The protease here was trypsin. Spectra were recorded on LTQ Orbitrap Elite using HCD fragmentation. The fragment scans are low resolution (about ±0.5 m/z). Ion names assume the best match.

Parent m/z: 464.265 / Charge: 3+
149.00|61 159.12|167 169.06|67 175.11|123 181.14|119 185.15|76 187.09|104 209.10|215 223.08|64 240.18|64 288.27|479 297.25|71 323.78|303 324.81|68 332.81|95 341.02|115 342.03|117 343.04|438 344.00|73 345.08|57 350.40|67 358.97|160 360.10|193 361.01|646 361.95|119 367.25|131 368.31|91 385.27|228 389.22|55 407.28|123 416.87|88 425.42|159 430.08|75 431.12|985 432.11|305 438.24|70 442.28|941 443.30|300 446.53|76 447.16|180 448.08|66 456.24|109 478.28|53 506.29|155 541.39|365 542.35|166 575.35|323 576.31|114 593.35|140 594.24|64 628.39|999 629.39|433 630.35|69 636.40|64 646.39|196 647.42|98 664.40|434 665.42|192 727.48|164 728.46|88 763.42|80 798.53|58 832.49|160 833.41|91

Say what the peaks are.
175.11: y(1)
181.14: a(2)
209.10: b(2)
288.27: y(2)
297.25: b(6)^2
323.78: b(7)-18^2
332.81: b(7)^2
367.25: y(3)-18
385.27: y(3)
389.22: b(4)-18
407.28: b(4)
416.87: b(9)-18^2
442.28: y(4)
478.28: a(5)
506.29: b(5)
541.39: y(5)
542.35: y(5) iso1
575.35: b(6)-18
576.31: b(6)-18 iso1
593.35: b(6)
594.24: b(6) iso1
628.39: y(6)
629.39: y(6) iso1
646.39: b(7)-18
647.42: b(7)-18 iso1
664.40: b(7)
665.42: b(7) iso1
727.48: y(7)
728.46: y(7) iso1
763.42: b(8)
798.53: y(8)
832.49: b(9)-18
833.41: b(9)-18 iso1

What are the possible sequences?
HAPTVSAVSVGPLR
Reliability: 99%

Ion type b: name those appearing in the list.
b2, b4, b5, b6, b7 and b8.

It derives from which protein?
ATP synthase epsilon chain (atpC, B8I580, Ruminiclostridium cellulolyticum), residues 38 to 51.

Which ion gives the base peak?
Identity of m/z 628.39: y(6) - the last 6 residues (SVGPLR), charge 1+.